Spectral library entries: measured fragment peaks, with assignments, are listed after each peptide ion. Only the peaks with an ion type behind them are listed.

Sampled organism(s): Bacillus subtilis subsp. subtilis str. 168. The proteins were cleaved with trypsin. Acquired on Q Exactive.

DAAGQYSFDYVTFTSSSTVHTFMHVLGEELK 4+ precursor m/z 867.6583
2251.108/1.00 = y20+|187.072/0.64 = b2+|120.081/0.64 = imm(F)|136.076/0.61 = imm(Y)|2150.063/0.50 = y19+
1901.949/0.38 = y17+|159.077/0.31 = a2+|2350.156/0.29 = y21+|258.108/0.26 = b3+|1814.904/0.20 = y16+
1002.007/0.19 = y18++|221.128/0.18 = internal-TF-CO|186.088/0.16 = internal-GQ|688.388/0.15 = y6+|257.125/0.15 = internal-AGQ
1303.669/0.15 = y11+|2233.082/0.14 = y20-H2O+|350.134/0.13 = internal-SFD|1440.741/0.10 = y12+|575.304/0.10 = y5+
260.197/0.09 = y2+|2132.025/0.09 = y19-H2O+|315.131/0.09 = b4+|443.188/0.09 = b5+|129.066/0.09 = internal-AG
201.123/0.08 = internal-VT|251.103/0.08 = internal-YS|147.113/0.08 = y1+|101.072/0.08 = imm(Q)|513.198/0.08 = internal-YSFD
1202.608/0.07 = y10+|249.123/0.06 = internal-TF|110.072/0.06 = imm(H)|129.103/0.06 = y1-H2O+|263.102/0.06 = internal-FD
924.508/0.05 = y8+|426.167/0.05 = b5-NH3+|864.429/0.05 = y15++|171.113/0.05 = internal-LG
Probability: 99%

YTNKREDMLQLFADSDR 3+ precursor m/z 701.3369
136.076/1.00 = imm(Y)|710.313/0.93 = y6+|823.397/0.65 = y7+|563.242/0.57 = y5+|175.119/0.50 = y1+
377.179/0.39 = y3+|120.081/0.38 = imm(F)|1151.555/0.35 = b9+|1123.562/0.27 = a9+|492.207/0.26 = y4+
907.430/0.26 = b7+|951.452/0.24 = y8+|640.312/0.22 = b10++|1837.888/0.22 = y15+|237.124/0.22 = a2+
934.425/0.18 = y8-NH3+|242.150/0.13 = internal-LQ|1364.704/0.12 = a11+|933.450/0.11 = y8-H2O+|101.071/0.11 = imm(Q)
1392.699/0.11 = b11+|265.118/0.10 = b2+|646.338/0.09 = b5-NH3+|519.739/0.07 = b8++|1038.472/0.06 = b8+
Probability: 99%